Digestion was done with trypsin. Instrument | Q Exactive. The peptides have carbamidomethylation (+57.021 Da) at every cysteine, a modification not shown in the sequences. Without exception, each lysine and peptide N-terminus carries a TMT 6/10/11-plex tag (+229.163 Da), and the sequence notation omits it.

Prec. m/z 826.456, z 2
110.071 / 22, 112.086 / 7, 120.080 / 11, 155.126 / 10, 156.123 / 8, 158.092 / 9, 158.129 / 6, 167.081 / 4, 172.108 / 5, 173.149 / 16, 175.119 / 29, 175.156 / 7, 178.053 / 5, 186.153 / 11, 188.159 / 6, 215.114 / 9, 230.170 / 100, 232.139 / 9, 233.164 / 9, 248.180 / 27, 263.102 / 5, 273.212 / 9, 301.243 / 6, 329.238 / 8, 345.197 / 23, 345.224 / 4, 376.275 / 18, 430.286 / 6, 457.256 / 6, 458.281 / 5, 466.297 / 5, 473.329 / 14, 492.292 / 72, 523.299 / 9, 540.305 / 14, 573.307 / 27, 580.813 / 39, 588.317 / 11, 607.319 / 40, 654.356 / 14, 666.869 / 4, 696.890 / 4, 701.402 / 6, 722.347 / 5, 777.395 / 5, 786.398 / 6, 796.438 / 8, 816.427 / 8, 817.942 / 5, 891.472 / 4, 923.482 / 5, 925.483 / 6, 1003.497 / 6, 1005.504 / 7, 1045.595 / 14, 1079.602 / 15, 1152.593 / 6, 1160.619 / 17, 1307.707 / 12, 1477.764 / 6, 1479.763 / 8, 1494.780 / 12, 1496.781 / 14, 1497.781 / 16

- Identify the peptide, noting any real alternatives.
  DLDKDDFLGR
Certainty: 99%

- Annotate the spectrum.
  175.119: y1+; 232.139: y2+; 345.224: y3+; 492.292: y4+; 607.319: y5+; 722.347: y6+; 1079.602: y7+; 540.305: y7++; 345.197: b1+; 458.281: b2+; 573.307: b3+; 1045.595: b5+; 523.299: b5++; 1160.619: b6+; 580.813: b6++; 158.092: y1-NH3+; 215.114: y2-NH3+; 430.286: a2+; 817.942: parent-NH3++; 263.102: DF internal; 588.317: DKD internal; 701.402: LDKD internal; 112.086: immonium R-NH3; 120.080: immonium F; 230.170: intact tag

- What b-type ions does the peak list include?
  b1, b2, b3, b5 and b6.

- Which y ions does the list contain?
  y1, y2, y3, y4, y5, y6 and y7.

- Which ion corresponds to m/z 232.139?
  The peak at m/z 232.139 comes from y2+, that is, the last 2 residues (GR), charge 1+.